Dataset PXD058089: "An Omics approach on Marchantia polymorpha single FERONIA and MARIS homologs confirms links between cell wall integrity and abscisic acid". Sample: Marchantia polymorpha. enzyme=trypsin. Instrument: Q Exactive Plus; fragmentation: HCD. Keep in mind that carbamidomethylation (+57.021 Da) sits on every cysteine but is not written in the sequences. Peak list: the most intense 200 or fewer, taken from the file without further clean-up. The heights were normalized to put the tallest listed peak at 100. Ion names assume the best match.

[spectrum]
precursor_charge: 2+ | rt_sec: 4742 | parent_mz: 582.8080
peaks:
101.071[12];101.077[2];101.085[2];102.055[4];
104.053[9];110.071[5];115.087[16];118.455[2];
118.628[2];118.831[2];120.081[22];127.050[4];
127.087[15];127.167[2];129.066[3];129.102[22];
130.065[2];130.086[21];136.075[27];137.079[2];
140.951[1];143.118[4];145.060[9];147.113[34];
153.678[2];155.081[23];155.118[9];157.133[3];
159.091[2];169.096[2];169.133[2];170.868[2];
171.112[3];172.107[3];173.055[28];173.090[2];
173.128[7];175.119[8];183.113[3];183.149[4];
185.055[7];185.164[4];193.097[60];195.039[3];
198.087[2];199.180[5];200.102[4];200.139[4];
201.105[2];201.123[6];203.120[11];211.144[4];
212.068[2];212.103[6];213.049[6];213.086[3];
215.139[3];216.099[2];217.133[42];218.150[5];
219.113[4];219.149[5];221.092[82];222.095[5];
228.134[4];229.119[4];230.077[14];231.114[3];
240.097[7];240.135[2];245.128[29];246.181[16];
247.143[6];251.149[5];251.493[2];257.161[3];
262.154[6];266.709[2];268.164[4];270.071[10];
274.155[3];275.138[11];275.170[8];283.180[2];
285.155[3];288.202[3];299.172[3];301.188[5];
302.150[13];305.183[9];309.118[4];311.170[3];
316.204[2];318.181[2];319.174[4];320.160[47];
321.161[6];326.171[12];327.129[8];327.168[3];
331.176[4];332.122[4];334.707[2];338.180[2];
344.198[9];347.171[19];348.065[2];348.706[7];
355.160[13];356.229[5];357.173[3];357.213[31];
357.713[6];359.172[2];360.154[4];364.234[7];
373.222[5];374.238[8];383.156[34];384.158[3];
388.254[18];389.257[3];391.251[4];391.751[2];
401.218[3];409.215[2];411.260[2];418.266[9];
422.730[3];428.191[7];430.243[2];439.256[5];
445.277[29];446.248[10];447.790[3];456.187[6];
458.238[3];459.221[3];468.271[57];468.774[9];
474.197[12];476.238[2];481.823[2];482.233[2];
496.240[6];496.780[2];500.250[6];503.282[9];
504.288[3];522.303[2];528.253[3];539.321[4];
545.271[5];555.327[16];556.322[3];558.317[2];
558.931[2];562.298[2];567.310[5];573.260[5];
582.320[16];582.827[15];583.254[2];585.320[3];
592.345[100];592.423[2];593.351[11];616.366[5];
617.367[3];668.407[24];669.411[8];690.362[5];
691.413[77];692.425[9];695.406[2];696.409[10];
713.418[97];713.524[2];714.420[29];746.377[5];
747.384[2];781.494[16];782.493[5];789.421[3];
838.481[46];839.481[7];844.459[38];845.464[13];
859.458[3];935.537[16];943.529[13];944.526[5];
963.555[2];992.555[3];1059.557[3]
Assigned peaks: 147.11 y1, 246.18 y2, 374.24 y3, 445.28 y4, 592.35 y5, 691.41 y6, 838.48 y7, 935.54 y8, 468.27 y8^2, 992.56 y9, 496.78 y9^2, 173.06 b2, 230.08 b3, 327.13 b4, 474.20 b5, 573.26 b6, 129.10 y1-18, 130.09 y1-17, 356.23 y3-18, 357.21 y3-17, 212.07 b3-18, 309.12 b4-18, 456.19 b5-18, 145.06 a2, 545.27 a6, 212.10 internal GGP, 299.17 internal AQV, 302.15 internal GPF, 318.18 internal VFA, 344.20 internal PFV, 347.17 internal FAQ, 359.17 internal GGPF, 401.22 internal GPFV, 562.30 internal PFVFA, 690.36 internal PFVFAQ, 101.07 imm Q, 120.08 imm F, 468.77 y8^2 iso1, 593.35 y5 iso1, 839.48 y7 iso1
Possible peptides:
  DGGPFVFAQVK (prob. 0.99)
Modified residues: none
Formula: C55H81N13O15
Error: +3.4 ppm
Backbone bonds with an ion: 9 of 10
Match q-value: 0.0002
Protein's organism: Marchantia polymorpha
Observed mass: 1163.601 Da